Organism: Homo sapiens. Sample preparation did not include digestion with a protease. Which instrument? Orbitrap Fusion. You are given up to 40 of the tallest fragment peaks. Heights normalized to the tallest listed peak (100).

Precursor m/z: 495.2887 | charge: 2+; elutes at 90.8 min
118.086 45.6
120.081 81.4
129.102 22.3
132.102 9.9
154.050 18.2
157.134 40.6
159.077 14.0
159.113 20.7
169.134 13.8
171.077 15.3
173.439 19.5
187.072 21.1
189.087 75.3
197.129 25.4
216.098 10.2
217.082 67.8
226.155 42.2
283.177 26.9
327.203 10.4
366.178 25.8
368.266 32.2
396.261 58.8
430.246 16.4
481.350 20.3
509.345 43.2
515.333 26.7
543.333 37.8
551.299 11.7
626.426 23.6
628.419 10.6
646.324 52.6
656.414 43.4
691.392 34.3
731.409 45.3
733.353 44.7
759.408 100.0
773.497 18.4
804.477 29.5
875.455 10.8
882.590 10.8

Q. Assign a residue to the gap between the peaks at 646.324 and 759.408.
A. The two peaks differ by 113.084; this matches leucine or isoleucine (L/I), residue mass 113.084.

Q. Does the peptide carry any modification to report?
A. No modification to report.

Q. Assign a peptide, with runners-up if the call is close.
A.
#1 SEFPKGIIV: 99%

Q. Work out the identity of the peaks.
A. y1 (118.086) | immonium F (120.081) | a2 (189.087) | b2 (217.082) | int. PKG (283.177) | int. PKGI (396.261) | int. FPKG (430.246) | int. PKGII (509.345) | y6 (626.426) | b6 (646.324) | a7 (731.409) | b7 (759.408) | y7 (773.497)

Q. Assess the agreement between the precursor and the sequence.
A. Taking 495.2869 as the calculated m/z, the error equals +3.5 ppm.